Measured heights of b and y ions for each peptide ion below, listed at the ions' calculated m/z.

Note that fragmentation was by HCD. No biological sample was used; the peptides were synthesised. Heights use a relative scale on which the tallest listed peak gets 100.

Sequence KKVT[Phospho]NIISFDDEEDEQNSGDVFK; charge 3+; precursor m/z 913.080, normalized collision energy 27
mz 129.102 abund 15 <b2^2+>
mz 147.113 abund 36 <y1>
mz 257.197 abund 8 <b2>
mz 294.181 abund 68 <y2>
mz 356.266 abund 10 <b3>
mz 393.250 abund 20 <y3>
mz 508.277 abund 8 <y4>
mz 537.280 abund 8 <b4>
mz 565.298 abund 47 <y5>
mz 569.754 abund 7 <y10^2+>
mz 613.813 abund 27 <b10^2+>
mz 634.276 abund 7 <y11^2+>
mz 651.323 abund 13 <b5>
mz 652.330 abund 57 <y6>
mz 671.326 abund 36 <b11^2+>
mz 735.847 abund 41 <b12^2+>
mz 764.407 abund 46 <b6>
mz 766.373 abund 100 <y7>
mz 800.369 abund 55 <b13^2+>
mz 857.882 abund 44 <b14^2+>
mz 877.491 abund 84 <b7>
mz 894.432 abund 66 <y8>
mz 922.404 abund 41 <b15^2+>
mz 930.874 abund 22 <y16^2+>
mz 964.523 abund 18 <b8>
mz 986.433 abund 25 <b16^2+>
mz 987.416 abund 19 <y17^2+>
mz 1023.474 abund 50 <y9>
mz 1043.454 abund 15 <b17^2+>
mz 1043.958 abund 8 <y18^2+>
mz 1111.591 abund 10 <b9>
mz 1138.501 abund 99 <y10>
mz 1172.995 abund 10 <b20^2+>
mz 1222.529 abund 11 <b21^2+>
mz 1267.544 abund 50 <y11>
mz 1396.586 abund 12 <y12>
mz 1470.688 abund 12 <b12>
mz 1511.613 abund 14 <y13>
mz 1599.730 abund 8 <b13>
mz 1626.640 abund 11 <y14>

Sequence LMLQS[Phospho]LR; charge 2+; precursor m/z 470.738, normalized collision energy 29
mz 175.119 abund 45 <y1>
mz 245.132 abund 80 <b2>
mz 288.203 abund 40 <y2>
mz 348.676 abund 19 <y5^2+>
mz 455.201 abund 21 <y3>
mz 696.344 abund 100 <y5>
mz 827.385 abund 30 <y6>

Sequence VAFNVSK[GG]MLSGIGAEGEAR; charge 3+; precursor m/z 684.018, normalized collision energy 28
mz 171.113 abund 18 <b2>
mz 175.119 abund 3 <y1>
mz 246.156 abund 7 <y2>
mz 318.181 abund 5 <b3>
mz 375.199 abund 2 <y3>
mz 401.706 abund 3 <y8^2+>
mz 432.224 abund 31 <b4>
mz 473.733 abund 3 <y10^2+>
mz 496.255 abund 1 <b8^2+>
mz 530.275 abund 3 <y11^2+>
mz 531.293 abund 11 <b5>
mz 561.263 abund 18 <y5>
mz 596.313 abund 1 <b10^2+>
mz 618.325 abund 3 <b6>
mz 624.824 abund 2 <b11^2+>
mz 632.300 abund 18 <y6>
mz 681.366 abund 2 <b12^2+>
mz 689.321 abund 100 <y7>
mz 716.864 abund 6 <y13^2+>
mz 745.395 abund 2 <b14^2+>
mz 760.380 abund 21 <y14^2+>
mz 802.405 abund 11 <y8>
mz 809.914 abund 7 <y15^2+>
mz 838.427 abund 3 <b16^2+>
mz 859.427 abund 27 <y9>
mz 866.936 abund 9 <y16^2+>
mz 940.470 abund 11 <y17^2+>
mz 946.459 abund 42 <y10>
mz 975.989 abund 5 <y18^2+>
mz 991.503 abund 6 <b8>
mz 1059.543 abund 12 <y11>
mz 1104.587 abund 3 <b9>
mz 1190.583 abund 10 <y12>
mz 1248.641 abund 6 <b11>

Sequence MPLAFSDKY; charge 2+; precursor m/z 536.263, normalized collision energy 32
mz 182.081 abund 22 <y1>
mz 229.101 abund 18 <b2>
mz 310.176 abund 31 <y2>
mz 342.185 abund 52 <b3>
mz 413.222 abund 20 <b4>
mz 425.203 abund 12 <y3>
mz 470.742 abund 100 <y8^2+>
mz 512.235 abund 29 <y4>
mz 560.290 abund 7 <b5>
mz 647.322 abund 2 <b6>
mz 659.304 abund 51 <y5>
mz 730.341 abund 100 <y6>
mz 762.349 abund 10 <b7>
mz 843.425 abund 67 <y7>
mz 890.444 abund 3 <b8>
mz 940.477 abund 78 <y8>

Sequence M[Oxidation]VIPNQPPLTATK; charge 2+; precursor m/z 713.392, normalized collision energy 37
mz 147.113 abund 3 <y1>
mz 247.111 abund 88 <b2>
mz 248.160 abund 6 <y2>
mz 319.198 abund 5 <y3>
mz 360.195 abund 70 <b3>
mz 364.221 abund 3 <y7^2+>
mz 420.245 abund 11 <y4>
mz 533.329 abund 2 <y5>
mz 533.798 abund 4 <y10^2+>
mz 630.382 abund 16 <y6>
mz 727.435 abund 100 <y7>
mz 855.493 abund 3 <y8>
mz 969.536 abund 4 <y9>
mz 1066.589 abund 27 <y10>
mz 1179.673 abund 2 <y11>

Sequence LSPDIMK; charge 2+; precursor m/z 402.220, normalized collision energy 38
mz 147.113 abund 64 <y1>
mz 201.123 abund 54 <b2>
mz 278.153 abund 100 <y2>
mz 298.176 abund 18 <b3>
mz 302.162 abund 23 <y5^2+>
mz 391.237 abund 38 <y3>
mz 413.203 abund 18 <b4>
mz 506.264 abund 47 <y4>
mz 603.317 abund 45 <y5>
mz 690.349 abund 13 <y6>

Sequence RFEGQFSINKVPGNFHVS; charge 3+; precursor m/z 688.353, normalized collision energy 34
mz 205.118 abund 6 <y2>
mz 304.177 abund 4 <b2>
mz 309.653 abund 4 <b5^2+>
mz 342.177 abund 35 <y3>
mz 379.185 abund 12 <y7^2+>
mz 383.188 abund 4 <b6^2+>
mz 426.704 abund 14 <b7^2+>
mz 433.219 abund 18 <b3>
mz 489.246 abund 6 <y4>
mz 490.241 abund 7 <b4>
mz 540.267 abund 1 <b9^2+>
mz 603.289 abund 3 <y5>
mz 604.315 abund 3 <b10^2+>
mz 606.330 abund 2 <y11^2+>
mz 618.299 abund 46 <b5>
mz 653.849 abund 74 <b11^2+>
mz 660.310 abund 7 <y6>
mz 702.375 abund 2 <b12^2+>
mz 723.380 abund 3 <y13^2+>
mz 730.886 abund 2 <b13^2+>
mz 757.363 abund 100 <y7>
mz 765.368 abund 30 <b6>
mz 787.907 abund 10 <b14^2+>
mz 852.400 abund 51 <b7>
mz 856.431 abund 13 <y8>
mz 861.442 abund 13 <b15^2+>
mz 880.442 abund 2 <y16^2+>
mz 929.971 abund 2 <b16^2+>
mz 965.484 abund 43 <b8>
mz 984.526 abund 3 <y9>
mz 1079.527 abund 42 <b9>
mz 1098.569 abund 6 <y10>
mz 1207.622 abund 15 <b10>
mz 1306.690 abund 8 <b11>

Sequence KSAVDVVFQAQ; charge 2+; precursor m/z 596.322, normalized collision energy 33
mz 147.076 abund 100 <y1>
mz 216.134 abund 1 <b2>
mz 218.114 abund 66 <y2>
mz 287.171 abund 2 <b3>
mz 346.172 abund 6 <y3>
mz 350.205 abund 4 <b7^2+>
mz 386.240 abund 8 <b4>
mz 423.740 abund 6 <b8^2+>
mz 487.769 abund 2 <b9^2+>
mz 493.241 abund 5 <y4>
mz 501.267 abund 11 <b5>
mz 523.287 abund 3 <b10^2+>
mz 592.309 abund 2 <y5>
mz 600.335 abund 25 <b6>
mz 699.404 abund 53 <b7>
mz 846.472 abund 19 <b8>
mz 974.531 abund 14 <b9>
mz 1045.568 abund 11 <b10>

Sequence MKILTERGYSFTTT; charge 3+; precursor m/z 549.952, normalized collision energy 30
mz 120.066 abund 100 <y1>
mz 221.113 abund 49 <y2>
mz 260.143 abund 43 <b2>
mz 322.161 abund 2 <y3>
mz 373.227 abund 33 <b3>
mz 486.311 abund 6 <b4>
mz 546.797 abund 8 <b9^2+>
mz 587.359 abund 1 <b5>
mz 590.313 abund 34 <b10^2+>
mz 663.847 abund 28 <b11^2+>
mz 714.371 abund 22 <b12^2+>
mz 764.895 abund 6 <b13^2+>
mz 872.502 abund 2 <b7>
mz 1092.587 abund 3 <b9>
mz 1179.619 abund 4 <b10>
mz 1326.688 abund 3 <b11>

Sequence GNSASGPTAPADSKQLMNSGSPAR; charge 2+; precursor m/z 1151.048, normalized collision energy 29
mz 175.119 abund 7 <y1>
mz 259.104 abund 4 <b3>
mz 343.209 abund 12 <y3>
mz 430.241 abund 5 <y4>
mz 487.262 abund 7 <y5>
mz 574.294 abund 6 <y6>
mz 672.295 abund 7 <b8>
mz 688.337 abund 15 <y7>
mz 743.332 abund 14 <b9>
mz 779.886 abund 19 <y15^2+>
mz 815.404 abund 6 <y16^2+>
mz 819.378 abund 16 <y8>
mz 914.455 abund 29 <y18^2+>
mz 932.462 abund 14 <y9>
mz 942.965 abund 36 <y19^2+>
mz 986.481 abund 31 <y20^2+>
mz 1022.000 abund 8 <y21^2+>
mz 1060.520 abund 15 <y10>
mz 1065.516 abund 5 <y22^2+>
mz 1241.576 abund 5 <b14>
mz 1275.647 abund 42 <y12>
mz 1390.674 abund 11 <y13>
mz 1482.718 abund 5 <b16>
mz 1558.764 abund 100 <y15>
mz 1629.801 abund 15 <y16>
mz 1827.902 abund 8 <y18>

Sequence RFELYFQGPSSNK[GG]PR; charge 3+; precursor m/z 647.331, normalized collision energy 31
mz 175.119 abund 10 <y1>
mz 272.172 abund 28 <y2>
mz 433.219 abund 7 <b3>
mz 450.238 abund 54 <y7^2+>
mz 478.749 abund 19 <y8^2+>
mz 514.310 abund 11 <y3>
mz 521.261 abund 17 <b8^2+>
mz 546.303 abund 38 <b4>
mz 616.313 abund 4 <y10^2+>
mz 628.353 abund 19 <y4>
mz 709.367 abund 100 <b5>
mz 715.385 abund 29 <y5>
mz 802.417 abund 40 <y6>
mz 856.435 abund 54 <b6>
mz 899.469 abund 63 <y7>
mz 956.491 abund 91 <y8>
mz 984.494 abund 32 <b7>
mz 1041.515 abund 31 <b8>
mz 1084.549 abund 9 <y9>

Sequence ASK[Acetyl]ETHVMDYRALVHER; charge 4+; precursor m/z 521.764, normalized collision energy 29
mz 159.076 abund 6 <b2>
mz 175.119 abund 4 <y1>
mz 348.530 abund 3 <y8^3+>
mz 348.669 abund 3 <b6^2+>
mz 509.261 abund 4 <y12^3+>
mz 522.291 abund 100 <y8^2+>
mz 540.289 abund 2 <y4>
mz 542.944 abund 6 <y13^3+>
mz 579.804 abund 4 <y9^2+>
mz 585.958 abund 6 <y14^3+>
mz 637.312 abund 4 <b16^3+>
mz 642.660 abund 32 <y15^3+>
mz 645.325 abund 14 <y10^2+>
mz 671.671 abund 44 <y16^3+>
mz 694.859 abund 13 <y11^2+>
mz 763.388 abund 6 <y12^2+>
mz 813.912 abund 5 <y13^2+>
mz 878.433 abund 6 <y14^2+>

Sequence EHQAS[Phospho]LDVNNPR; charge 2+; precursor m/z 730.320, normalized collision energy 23
mz 267.109 abund 100 <b2>
mz 272.172 abund 61 <y2>
mz 386.215 abund 26 <y3>
mz 395.167 abund 49 <b3>
mz 466.204 abund 20 <b4>
mz 500.258 abund 48 <y4>
mz 597.269 abund 22 <y10^2+>
mz 599.326 abund 55 <y5>
mz 665.799 abund 36 <y11^2+>
mz 714.353 abund 57 <y6>
mz 827.437 abund 22 <y7>
mz 861.314 abund 24 <b7>
mz 960.382 abund 17 <b8>
mz 994.435 abund 35 <y8>
mz 1065.472 abund 50 <y9>
mz 1074.425 abund 10 <b9>
mz 1188.468 abund 24 <b10>
mz 1193.531 abund 21 <y10>

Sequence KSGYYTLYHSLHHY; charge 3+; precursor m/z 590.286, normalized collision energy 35
mz 182.081 abund 13 <y1>
mz 216.134 abund 5 <b2>
mz 319.140 abund 100 <y2>
mz 397.191 abund 19 <y6^2+>
mz 436.219 abund 6 <b4>
mz 456.199 abund 25 <y3>
mz 478.722 abund 10 <y7^2+>
mz 535.264 abund 6 <y8^2+>
mz 557.272 abund 5 <b9^2+>
mz 569.283 abund 11 <y4>
mz 585.788 abund 12 <y9^2+>
mz 599.282 abund 8 <b5>
mz 600.788 abund 10 <b10^2+>
mz 656.315 abund 36 <y5>
mz 657.330 abund 13 <b11^2+>
mz 667.320 abund 18 <y10^2+>
mz 700.330 abund 12 <b6>
mz 725.859 abund 7 <b12^2+>
mz 777.362 abund 11 <y12^2+>
mz 793.374 abund 40 <y6>
mz 794.389 abund 13 <b13^2+>
mz 813.414 abund 19 <b7>
mz 820.878 abund 15 <y13^2+>
mz 956.437 abund 25 <y7>
mz 976.477 abund 13 <b8>
mz 1069.521 abund 8 <y8>
mz 1170.569 abund 12 <y9>
mz 1313.652 abund 4 <b11>